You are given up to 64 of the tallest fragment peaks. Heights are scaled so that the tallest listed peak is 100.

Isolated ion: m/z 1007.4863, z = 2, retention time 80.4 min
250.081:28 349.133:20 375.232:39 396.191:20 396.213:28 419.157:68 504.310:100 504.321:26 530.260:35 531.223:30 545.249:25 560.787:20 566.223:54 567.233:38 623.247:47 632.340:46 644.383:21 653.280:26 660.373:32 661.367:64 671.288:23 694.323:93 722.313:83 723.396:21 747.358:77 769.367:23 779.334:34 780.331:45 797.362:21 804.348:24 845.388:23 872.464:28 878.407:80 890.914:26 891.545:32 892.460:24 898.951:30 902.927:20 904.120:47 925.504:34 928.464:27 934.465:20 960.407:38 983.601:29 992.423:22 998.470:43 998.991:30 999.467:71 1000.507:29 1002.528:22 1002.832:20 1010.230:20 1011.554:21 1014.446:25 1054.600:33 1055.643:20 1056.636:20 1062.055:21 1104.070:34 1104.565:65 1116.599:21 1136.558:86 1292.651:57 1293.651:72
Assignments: {"375.23": "y3 +LSR", "632.34": "y5 +QE", "747.36": "y6 +D", "1136.56": "y9 +EFI", "1292.65": "y11 +GV", "419.16": "b4", "566.22": "b5 +F", "623.25": "b6 +G", "722.31": "b7 +V", "779.33": "b8 +G", "878.41": "b9 +V", "694.32": "a7", "998.47": "parent-H2O^2", "1293.65": "y11 isotope"}
Top candidate: M(+15.99)AEAFGVGVEFIDQELSR
Confidence: near certain
PTMs: oxidation on M1
Explained intensity: 37%
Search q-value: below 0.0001
Protein: 26S proteasome non-ATPase regulatory subunit 6 (PSMD6, Q15008)
Protein positions: 319-336
Neutral mass: 2012.958 Da
Termini: one end was not made by the enzyme

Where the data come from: In terms of species, the sample is from Homo sapiens. Sample conditions: material: esophagogastric junction tissue. Digestion enzyme: trypsin. The mass spectrometer was autoflex.